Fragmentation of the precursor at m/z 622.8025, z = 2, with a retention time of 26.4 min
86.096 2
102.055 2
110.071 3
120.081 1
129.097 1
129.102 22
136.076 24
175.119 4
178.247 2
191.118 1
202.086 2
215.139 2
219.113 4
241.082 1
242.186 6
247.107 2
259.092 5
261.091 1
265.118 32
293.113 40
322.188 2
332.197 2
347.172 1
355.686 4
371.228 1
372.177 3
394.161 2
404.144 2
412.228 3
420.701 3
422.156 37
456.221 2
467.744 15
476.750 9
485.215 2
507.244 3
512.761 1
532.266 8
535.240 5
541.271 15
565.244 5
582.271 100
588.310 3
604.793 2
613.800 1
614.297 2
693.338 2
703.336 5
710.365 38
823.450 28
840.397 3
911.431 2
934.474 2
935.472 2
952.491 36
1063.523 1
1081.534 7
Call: YEELKPM(diox)FR
Probability correct: 0.90
Other possibilities: n/a
Chemical formula: C56H85N13O17S | Monoisotopic mass: 1243.5907 Da | Bond coverage: 8 of 8 | Neutral mass: 1243.590 Da | Order not fixed by the main ion series: none
Assignments:
- imm L/I, 86.096
- imm E, 102.055
- imm F, 120.081
- imm Y, 136.076
- y1, 175.119
- int(EE-H2O), 241.082
- int(LK), 242.186
- int(EE), 259.092
- int(PM(diox)), 261.091
- a2, 265.118
- b2, 293.113
- y2, 322.188
- y5-NH3++, 347.172
- y5++, 355.686
- int(ELK), 371.228
- int(EEL), 372.177
- a3, 394.161
- b3-H2O, 404.144
- y6++, 412.228
- b3, 422.156
- y7-H2O++, 467.744
- y7++, 476.750
- y3, 485.215
- a4, 507.244
- y8-H2O++, 532.266
- b4, 535.240
- y8++, 541.271
- y4-NH3, 565.244
- y4, 582.271
- parent-H2O++, 613.800
- y5-NH3, 693.338
- y5, 710.365
- y6, 823.450
- y7-H2O, 934.474
- y7-NH3, 935.472
- y7, 952.491
- y8-H2O, 1063.523
- y8, 1081.534

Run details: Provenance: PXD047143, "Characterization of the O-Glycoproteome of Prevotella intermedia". The sample originates from Prevotella intermedia ATCC 25611 = DSM 20706. The sample: strain: ATCC 25611. Proteins were cut into peptides with trypsin. The data come from Orbitrap Fusion Lumos.